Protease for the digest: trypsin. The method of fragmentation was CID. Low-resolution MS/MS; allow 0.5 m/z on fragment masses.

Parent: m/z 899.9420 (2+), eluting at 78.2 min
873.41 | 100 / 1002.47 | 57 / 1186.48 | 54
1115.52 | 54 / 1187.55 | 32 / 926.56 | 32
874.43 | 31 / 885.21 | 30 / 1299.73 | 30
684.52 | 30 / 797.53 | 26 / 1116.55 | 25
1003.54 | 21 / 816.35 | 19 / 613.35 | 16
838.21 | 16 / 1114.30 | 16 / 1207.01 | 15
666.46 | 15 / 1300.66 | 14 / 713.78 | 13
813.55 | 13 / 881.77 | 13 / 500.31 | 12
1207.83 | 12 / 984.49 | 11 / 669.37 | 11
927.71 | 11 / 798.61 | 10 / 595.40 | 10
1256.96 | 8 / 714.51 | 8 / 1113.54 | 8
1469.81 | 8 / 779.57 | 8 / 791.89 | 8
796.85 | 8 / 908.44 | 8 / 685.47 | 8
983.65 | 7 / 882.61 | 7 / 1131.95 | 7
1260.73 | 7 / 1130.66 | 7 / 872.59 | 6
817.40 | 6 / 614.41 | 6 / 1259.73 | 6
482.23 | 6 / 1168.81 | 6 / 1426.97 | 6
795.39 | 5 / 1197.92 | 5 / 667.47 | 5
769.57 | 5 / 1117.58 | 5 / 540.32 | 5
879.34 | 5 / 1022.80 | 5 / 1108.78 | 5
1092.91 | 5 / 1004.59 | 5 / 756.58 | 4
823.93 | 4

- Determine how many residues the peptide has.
  Number of residues: 16.

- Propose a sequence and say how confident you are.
  TDIGLLAIEGFEDDYK
Chance of being right: 99%

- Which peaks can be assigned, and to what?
  482.23: b_5-H2O, 500.31: b_5, 540.32: y_4, 595.40: b_6-H2O, 613.35: b_6, 614.41: b_6 M+1, 666.46: b_7-H2O, 667.47: b_7-H2O M+1, 669.37: y_5, 684.52: b_7, 685.47: b_7 M+1, 769.57: a_8, 779.57: b_8-H2O, 791.89: y_14²⁺, 797.53: b_8, 798.61: b_8 M+1, 816.35: y_6, 817.40: y_6 M+1, 873.41: y_7, 874.43: y_7 M+1, 926.56: b_9, 927.71: b_9 M+1, 983.65: b_10, 984.49: y_8-H2O, 1002.47: y_8, 1003.54: y_8 M+1, 1115.52: y_9, 1116.55: y_9 M+1, 1130.66: b_11, 1186.48: y_10, 1187.55: y_10 M+1, 1259.73: b_12, 1299.73: y_11, 1300.66: y_11 M+1, 1469.81: y_13

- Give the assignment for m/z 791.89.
  Ion: y_14²⁺. m/z: 791.89. Corresponds to the last 14 residues (IGLLAIEGFEDDYK), charge 2+.

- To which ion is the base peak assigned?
  Identity of m/z 873.41: y_7 - the last 7 residues (GFEDDYK), charge 1+.